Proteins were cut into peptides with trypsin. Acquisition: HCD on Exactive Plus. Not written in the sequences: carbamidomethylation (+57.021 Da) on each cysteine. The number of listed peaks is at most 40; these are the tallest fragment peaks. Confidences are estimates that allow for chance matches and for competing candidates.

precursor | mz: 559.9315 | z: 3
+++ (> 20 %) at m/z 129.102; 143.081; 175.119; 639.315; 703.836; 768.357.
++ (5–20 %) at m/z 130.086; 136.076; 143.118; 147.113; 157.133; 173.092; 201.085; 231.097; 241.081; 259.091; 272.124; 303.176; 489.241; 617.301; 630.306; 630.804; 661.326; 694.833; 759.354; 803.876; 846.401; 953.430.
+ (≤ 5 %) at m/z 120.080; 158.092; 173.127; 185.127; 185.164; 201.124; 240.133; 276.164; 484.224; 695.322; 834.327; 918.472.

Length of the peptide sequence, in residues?
16 residues in total.

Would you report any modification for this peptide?
Negative.

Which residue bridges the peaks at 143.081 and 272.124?
gap=129.043; residue=glutamate (E); residue mass=129.043

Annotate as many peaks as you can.
175.119: y1 +R
303.176: y3 +GA
489.241: y5 +GE
661.326: y7 +TA
953.430: y9 +YE
639.315: y12²⁺ +PAR
703.836: y13²⁺ +E
768.357: y14²⁺ +E
803.876: y15²⁺ +A
143.081: b2 +AA
272.124: b3 +E
158.092: y1-NH3
630.306: y12-H2O²⁺
630.804: y12-NH3²⁺
694.833: y13-H2O²⁺
695.322: y13-NH3²⁺
759.354: y14-H2O²⁺
173.092: TA internal
201.085: AE internal
231.097: ET internal
241.081: EE-H2O internal
259.091: EE internal
617.301: PARYE internal
136.076: imm Y

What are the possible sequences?
AAEEPARYETAGEGAR (confidence 99%)

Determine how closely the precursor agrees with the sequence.
The calculated m/z is 559.9324, so the error is -1.6 ppm.

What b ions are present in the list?
b2 and b3.

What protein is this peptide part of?
UvrABC system protein B (uvrB, Q2RLV3), residues 600 to 615; number of other genes with the same peptide: 1.